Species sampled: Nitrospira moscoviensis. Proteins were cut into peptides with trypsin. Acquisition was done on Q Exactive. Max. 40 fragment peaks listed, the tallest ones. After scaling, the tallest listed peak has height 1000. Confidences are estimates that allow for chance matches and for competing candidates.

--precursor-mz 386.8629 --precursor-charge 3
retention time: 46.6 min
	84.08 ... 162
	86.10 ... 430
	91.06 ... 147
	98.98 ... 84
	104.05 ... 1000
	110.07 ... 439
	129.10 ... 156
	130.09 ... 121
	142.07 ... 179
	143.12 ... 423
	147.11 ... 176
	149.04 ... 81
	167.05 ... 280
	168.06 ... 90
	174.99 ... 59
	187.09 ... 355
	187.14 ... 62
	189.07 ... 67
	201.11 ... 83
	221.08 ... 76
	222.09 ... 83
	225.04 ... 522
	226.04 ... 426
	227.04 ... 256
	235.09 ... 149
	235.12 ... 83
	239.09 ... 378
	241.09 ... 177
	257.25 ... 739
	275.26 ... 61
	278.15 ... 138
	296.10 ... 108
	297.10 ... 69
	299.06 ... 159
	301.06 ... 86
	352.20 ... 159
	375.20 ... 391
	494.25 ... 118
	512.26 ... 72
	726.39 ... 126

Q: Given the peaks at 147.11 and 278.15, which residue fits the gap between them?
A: The separation is 131.04, consistent with methionine (M) at residue mass 131.04.

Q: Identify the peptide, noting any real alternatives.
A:
- MMGLTLHPMK (confidence 99%)

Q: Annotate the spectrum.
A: 84.08 = imm K-NH3; 86.10 = imm L/I; 104.05 = imm M; 110.07 = imm H; 129.10 = y_1-H2O; 130.09 = y_1-NH3; 147.11 = y_1; 235.09 = a_2; 278.15 = y_2; 352.20 = internal TLH; 375.20 = y_3; 494.25 = y_4-H2O; 512.26 = y_4; 726.39 = y_6

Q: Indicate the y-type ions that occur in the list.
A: y1, y2, y3, y4 and y6.

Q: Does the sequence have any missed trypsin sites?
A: Count: 0.

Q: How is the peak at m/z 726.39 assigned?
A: Ion y_6 is the peak at m/z 726.39: the last 6 residues (TLHPMK), charge 1+.